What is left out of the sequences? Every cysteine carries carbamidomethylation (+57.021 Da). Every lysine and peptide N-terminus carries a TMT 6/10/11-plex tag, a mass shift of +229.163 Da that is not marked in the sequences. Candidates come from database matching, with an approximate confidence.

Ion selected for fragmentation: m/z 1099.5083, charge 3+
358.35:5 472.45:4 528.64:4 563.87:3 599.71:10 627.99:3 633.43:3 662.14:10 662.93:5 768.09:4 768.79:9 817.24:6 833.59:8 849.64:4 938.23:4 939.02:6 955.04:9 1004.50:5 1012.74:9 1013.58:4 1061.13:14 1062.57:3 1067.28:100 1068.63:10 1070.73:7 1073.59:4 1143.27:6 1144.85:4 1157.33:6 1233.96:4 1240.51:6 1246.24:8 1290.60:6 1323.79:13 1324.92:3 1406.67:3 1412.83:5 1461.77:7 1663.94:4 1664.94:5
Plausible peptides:
#1 QKPENAAGS(ph)PDEEDYDYESQEK [0.99]
Mods: phosphorylation on S9
Molecular formula: C129[13C]12H214N30[15N]3O55P
Calculated monoisotopic mass: 3295.5014 Da
Cleavages seen: 10 of 21
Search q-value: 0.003
Organism: Mus musculus
Observed mass: 3295.503 Da
Order not shown by the fragments: Q1-N5, S9-D11, E13-D14, Y15-D16, E18-S19, Q20-K22
Assigned peaks:
m/z 633.43: y3
m/z 849.64: y5
m/z 1012.74: y6
m/z 1290.60: y8
m/z 768.09: y10²⁺
m/z 1663.94: y11
m/z 528.64: b5²⁺
m/z 563.87: b6²⁺
m/z 599.71: b7²⁺
m/z 627.99: b8²⁺
m/z 1143.27: b16²⁺
m/z 768.79: b11-H3PO4²⁺
m/z 1664.94: b12-H3PO4
m/z 955.04: b14-H3PO4²⁺
m/z 1240.51: b18-H3PO4²⁺
m/z 1323.79: b9-H3PO4 or b19-H2O²⁺
m/z 1067.28: parent-H3PO4³⁺
m/z 1013.58: y6+i

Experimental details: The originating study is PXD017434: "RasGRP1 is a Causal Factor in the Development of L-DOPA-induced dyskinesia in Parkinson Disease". Species: Mus musculus. Experimental condition: material: striatum; treatment: L-DOPA; extract: phosphopeptide enrichment (Fe-NTA). Enzyme used for proteolysis: trypsin. The measurements used Orbitrap Fusion as the mass spectrometer and CID for fragmentation. Expect fragment mass errors of up to 0.5 m/z.